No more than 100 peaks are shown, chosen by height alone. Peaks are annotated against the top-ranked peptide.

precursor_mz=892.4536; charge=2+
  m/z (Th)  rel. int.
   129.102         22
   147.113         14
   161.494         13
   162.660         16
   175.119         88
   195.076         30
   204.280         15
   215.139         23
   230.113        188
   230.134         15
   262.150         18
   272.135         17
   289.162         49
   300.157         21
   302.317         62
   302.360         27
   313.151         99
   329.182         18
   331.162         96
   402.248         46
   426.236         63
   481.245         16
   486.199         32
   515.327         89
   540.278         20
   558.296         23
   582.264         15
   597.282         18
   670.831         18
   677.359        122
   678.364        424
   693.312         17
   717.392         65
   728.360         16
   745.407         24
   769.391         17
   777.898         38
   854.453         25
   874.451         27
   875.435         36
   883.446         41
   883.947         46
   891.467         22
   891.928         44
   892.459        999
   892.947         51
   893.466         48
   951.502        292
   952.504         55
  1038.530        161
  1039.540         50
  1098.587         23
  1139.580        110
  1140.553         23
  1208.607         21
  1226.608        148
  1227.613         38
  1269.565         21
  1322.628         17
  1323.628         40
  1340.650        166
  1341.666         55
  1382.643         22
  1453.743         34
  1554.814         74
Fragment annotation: y1+ at 175.119, y2+ at 289.162, y3+ at 402.248, y4+ at 515.327, y6+ at 717.392, y7+ at 854.453, y8+ at 951.502, y9+ at 1038.530, y10+ at 1139.580, y11+ at 1226.608, y12+ at 1340.650, y12++ at 670.831, y13+ at 1453.743, y14+ at 1554.814, y14++ at 777.898, b2+ at 230.113, b3+ at 331.162, b5+ at 558.296, b12+ at 1269.565, b13+ at 1382.643, y2-NH3+ at 272.135, y11-H2O+ at 1208.607, y12-H2O+ at 1322.628, y12-NH3+ at 1323.628, y14-NH3++ at 769.391, b3-H2O+ at 313.151, b4-H2O+ at 426.236, b5-H2O+ at 540.278, b7-H2O+ at 728.360, precursor-H2O++ at 883.446, internal TL at 215.139, internal TLN at 329.182, precursor-H2O++ 13C at 883.947, y8+ 13C at 952.504, y9+ 13C at 1039.540, y11+ 13C at 1227.613
Candidates:
#1 TQTLNSTSPHSDIINR (almost certain, 99%)
Calculated mass: 1782.8860 Da
Mass error: +3.7 ppm
Intensity explained: 51%
Backbone bonds with an ion: 13 of 15
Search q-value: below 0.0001
Order not shown by the fragments: T1-Q2, S11-D12

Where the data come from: The sample was taken from Giardia duodenalis assemblage B. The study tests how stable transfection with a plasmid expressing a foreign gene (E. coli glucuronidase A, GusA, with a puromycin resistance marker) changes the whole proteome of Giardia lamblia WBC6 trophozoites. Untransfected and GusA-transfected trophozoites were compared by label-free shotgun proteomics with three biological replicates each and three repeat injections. Conditions of this sample: strain: WBC6; material: trophozoites; genotype: wild type (untransfected); medium: modified TYI-S-33. Proteins were digested with trypsin. Run on Q Exactive HF, fragmented with HCD.